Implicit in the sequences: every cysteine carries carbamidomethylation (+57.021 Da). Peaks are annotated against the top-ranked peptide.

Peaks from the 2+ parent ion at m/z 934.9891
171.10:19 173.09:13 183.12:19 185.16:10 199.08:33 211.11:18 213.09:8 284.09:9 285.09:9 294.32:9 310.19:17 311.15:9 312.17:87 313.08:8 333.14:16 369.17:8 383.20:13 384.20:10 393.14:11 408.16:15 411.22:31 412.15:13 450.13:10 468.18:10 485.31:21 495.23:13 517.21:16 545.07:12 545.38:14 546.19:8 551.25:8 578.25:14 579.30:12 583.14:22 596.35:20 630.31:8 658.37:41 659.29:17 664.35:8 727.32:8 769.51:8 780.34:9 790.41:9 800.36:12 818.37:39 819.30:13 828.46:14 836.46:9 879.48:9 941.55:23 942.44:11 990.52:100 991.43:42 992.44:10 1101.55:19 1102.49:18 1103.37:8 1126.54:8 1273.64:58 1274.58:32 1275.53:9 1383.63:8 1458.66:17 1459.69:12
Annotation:
y2	173.09
y3	333.14
y5	583.14
y8	836.46
y10	990.52
y11 2+	545.38
y13	1273.64
y15	1458.66
b2	199.08
b3	312.17
b4	411.22
b5	468.18
b6	596.35
b8	780.34
b9	879.48
y6-H2O	664.35
y8-H2O	818.37
y14-H2O	1383.63
b4-H2O	393.14
b6-H2O	578.25
a2	171.10
a3	284.09
a4	383.20
y8-H2O isotope	819.30
y10 isotope	991.43
y13 isotope	1274.58
y15 isotope	1459.69
Peptide candidates: {"TPIVGQPSVPGGPVHLCPG": "high"}
Modified residues: only the fixed ones
Formula: C83H133N23O24S
Calculated mass: 1867.9615 Da
Error: +1.2 ppm
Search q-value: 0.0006
Residues whose order the peaks leave open: T1-P2, P7-S8, P10-G11, G12-V14, H15-L16, P18-G19

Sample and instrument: Protease for the digest: trypsin. Fragmentation: HCD. Fragment m/z values are accurate only to about 0.5.